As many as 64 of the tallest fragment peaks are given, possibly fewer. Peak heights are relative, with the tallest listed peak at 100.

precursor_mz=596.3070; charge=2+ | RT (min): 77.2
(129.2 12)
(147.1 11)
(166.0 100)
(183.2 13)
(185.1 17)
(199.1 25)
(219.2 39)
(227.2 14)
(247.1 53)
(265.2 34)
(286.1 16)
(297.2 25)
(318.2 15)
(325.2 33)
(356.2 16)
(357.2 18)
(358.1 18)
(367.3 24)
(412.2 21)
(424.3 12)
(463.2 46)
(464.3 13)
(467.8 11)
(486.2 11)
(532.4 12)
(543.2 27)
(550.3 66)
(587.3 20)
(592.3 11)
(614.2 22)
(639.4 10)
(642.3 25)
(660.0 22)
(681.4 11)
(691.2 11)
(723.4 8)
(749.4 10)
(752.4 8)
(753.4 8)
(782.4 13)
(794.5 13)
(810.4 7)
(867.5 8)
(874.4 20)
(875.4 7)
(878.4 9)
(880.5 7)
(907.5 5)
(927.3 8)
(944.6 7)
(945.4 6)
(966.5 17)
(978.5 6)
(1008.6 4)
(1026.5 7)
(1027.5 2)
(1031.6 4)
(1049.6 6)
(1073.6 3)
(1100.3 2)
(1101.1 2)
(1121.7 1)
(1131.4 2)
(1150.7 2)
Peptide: VFAPAGVSPTVM(+15.99) (confident)
Theoretical neutral mass: 1190.6005 Da | Explained intensity: 47% | Cleavages seen: 8 of 11 | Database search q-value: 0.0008
Ions assigned: y1 (166.0), y2 (265.2), y4 (463.2), y5 (550.3), y9 (874.4), b2 (247.1), b3 (318.2), b5 (486.2), b6 (543.2), b7 (642.3), b11 (1026.5), b11-H2O (1008.6), a2 (219.2), prec-H2O(2+) (587.3), y4+i (464.3), y9+i (875.4), b11+i (1027.5)

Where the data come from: Material from Danio rerio was analysed. The sample: material: extracellular vesicles. Cleavage enzyme: trypsin. These are HCD spectra acquired on LTQ Orbitrap. The fragment scans are low resolution (about ±0.5 m/z).